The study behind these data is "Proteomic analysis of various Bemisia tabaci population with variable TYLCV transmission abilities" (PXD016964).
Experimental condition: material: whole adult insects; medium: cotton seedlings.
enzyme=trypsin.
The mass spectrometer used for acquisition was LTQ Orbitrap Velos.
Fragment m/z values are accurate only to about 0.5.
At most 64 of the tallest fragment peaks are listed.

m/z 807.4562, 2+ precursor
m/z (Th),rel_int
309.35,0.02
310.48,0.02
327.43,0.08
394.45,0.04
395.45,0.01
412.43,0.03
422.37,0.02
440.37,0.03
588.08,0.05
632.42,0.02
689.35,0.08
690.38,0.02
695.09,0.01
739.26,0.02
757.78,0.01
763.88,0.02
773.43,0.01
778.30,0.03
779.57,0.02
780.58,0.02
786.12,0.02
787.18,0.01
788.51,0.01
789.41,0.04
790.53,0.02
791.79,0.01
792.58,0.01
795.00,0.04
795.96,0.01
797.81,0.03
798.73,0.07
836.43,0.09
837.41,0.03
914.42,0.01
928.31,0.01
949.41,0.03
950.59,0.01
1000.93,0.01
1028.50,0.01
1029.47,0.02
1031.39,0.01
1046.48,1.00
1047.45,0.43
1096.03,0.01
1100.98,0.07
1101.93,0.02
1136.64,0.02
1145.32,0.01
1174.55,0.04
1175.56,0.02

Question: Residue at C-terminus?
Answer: The residue is arginine (R).

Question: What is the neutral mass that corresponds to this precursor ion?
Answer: 1612.898 Da, found by subtracting 1.00728 from the m/z and multiplying the difference by 2.

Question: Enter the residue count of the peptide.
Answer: 15 amino acid residues.

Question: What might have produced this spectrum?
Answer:
1. [Gln->pyro-Glu]-QNTLKPIFGGLLSSR, confident

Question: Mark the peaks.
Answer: [(327.43, "b3"), (440.37, "b4"), (588.08, "y11++"), (689.35, "y7"), (690.38, "y7 isotope"), (778.30, "b7"), (836.43, "y8"), (837.41, "y8 isotope"), (949.41, "y9"), (950.59, "y9 isotope"), (1046.48, "y10"), (1047.45, "y10 isotope"), (1174.55, "y11"), (1175.56, "y11 isotope")]

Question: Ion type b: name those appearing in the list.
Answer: b3, b4 and b7.

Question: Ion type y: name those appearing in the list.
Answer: y7, y8, y9, y10 and y11.

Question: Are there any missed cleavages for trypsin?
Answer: The peptide contains none.

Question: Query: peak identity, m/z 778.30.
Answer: m/z: 778.30 | Ion: b7 | Description: the first 7 residues (QNTLKPI), charge 1+